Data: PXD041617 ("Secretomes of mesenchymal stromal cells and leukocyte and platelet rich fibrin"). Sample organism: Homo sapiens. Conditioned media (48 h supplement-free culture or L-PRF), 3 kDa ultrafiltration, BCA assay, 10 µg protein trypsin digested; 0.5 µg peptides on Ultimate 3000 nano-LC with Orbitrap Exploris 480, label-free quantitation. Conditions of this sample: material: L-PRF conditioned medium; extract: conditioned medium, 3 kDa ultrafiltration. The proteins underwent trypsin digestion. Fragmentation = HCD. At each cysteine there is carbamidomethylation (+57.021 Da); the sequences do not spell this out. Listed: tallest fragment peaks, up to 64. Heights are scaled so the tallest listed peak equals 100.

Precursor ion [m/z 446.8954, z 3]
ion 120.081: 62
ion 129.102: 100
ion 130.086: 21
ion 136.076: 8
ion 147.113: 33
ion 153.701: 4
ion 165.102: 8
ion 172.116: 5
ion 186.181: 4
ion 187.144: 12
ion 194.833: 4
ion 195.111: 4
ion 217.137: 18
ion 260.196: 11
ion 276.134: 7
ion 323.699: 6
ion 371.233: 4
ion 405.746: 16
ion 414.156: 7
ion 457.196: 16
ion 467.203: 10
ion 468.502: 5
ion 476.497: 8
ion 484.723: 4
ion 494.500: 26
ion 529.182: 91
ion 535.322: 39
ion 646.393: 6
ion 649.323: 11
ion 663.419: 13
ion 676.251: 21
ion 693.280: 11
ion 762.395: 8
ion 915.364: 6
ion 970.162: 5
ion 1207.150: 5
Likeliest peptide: CRN(-nh3)DFKFQLK [0.40]; else something else [0.60]
Observed mass: 1337.664 Da
Labelled peaks:
y1: 147.113
y2: 260.196
y4: 535.322
y5: 663.419
y6++: 405.746
b3: 414.156
b4: 529.182
b5: 676.251
y1-H2O: 129.102
y1-NH3: 130.086
y3-NH3: 371.233
y5-NH3: 646.393
y5-NH3++: 323.699
b7-H2O++: 467.203
internal FQ: 276.134
imm F: 120.081